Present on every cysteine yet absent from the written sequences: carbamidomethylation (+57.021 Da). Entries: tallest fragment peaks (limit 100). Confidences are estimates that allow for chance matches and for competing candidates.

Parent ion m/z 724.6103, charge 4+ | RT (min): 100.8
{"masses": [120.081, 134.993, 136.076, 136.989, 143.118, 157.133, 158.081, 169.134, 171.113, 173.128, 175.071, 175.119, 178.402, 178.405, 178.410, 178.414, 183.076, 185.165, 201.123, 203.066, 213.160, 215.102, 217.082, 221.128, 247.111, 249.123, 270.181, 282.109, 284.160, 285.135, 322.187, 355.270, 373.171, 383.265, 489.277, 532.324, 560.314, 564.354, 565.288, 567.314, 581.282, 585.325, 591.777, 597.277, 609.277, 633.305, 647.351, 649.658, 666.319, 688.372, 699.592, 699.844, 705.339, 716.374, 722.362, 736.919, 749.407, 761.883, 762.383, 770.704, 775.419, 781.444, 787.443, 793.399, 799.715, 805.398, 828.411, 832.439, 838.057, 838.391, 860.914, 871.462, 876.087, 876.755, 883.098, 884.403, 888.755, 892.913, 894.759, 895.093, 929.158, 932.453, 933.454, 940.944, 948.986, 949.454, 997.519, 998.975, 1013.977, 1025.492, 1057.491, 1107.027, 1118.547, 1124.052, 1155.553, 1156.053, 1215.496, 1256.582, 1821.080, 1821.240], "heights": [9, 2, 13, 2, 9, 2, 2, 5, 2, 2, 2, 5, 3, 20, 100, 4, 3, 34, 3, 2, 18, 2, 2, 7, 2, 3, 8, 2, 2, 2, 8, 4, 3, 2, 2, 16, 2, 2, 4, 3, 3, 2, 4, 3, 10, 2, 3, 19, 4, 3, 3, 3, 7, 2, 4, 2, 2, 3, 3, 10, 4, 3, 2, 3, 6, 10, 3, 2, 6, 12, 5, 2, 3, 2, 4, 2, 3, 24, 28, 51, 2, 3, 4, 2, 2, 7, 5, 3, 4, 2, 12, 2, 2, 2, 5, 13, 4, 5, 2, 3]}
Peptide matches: unassigned
Precursor neutral mass: 2894.412 Da

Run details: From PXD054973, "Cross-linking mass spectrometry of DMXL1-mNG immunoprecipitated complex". Species of origin: Homo sapiens. Recorded for this sample: strain: U2OS; material: cells; genotype: DMXL1-mNeonGreen tagged; extract: anti-mNeonGreen immunoprecipitate, DSSO cross-linked peptides. Proteins were subjected to digestion with trypsin. Spectra were acquired by HCD fragmentation; the instrument was Orbitrap Fusion Lumos.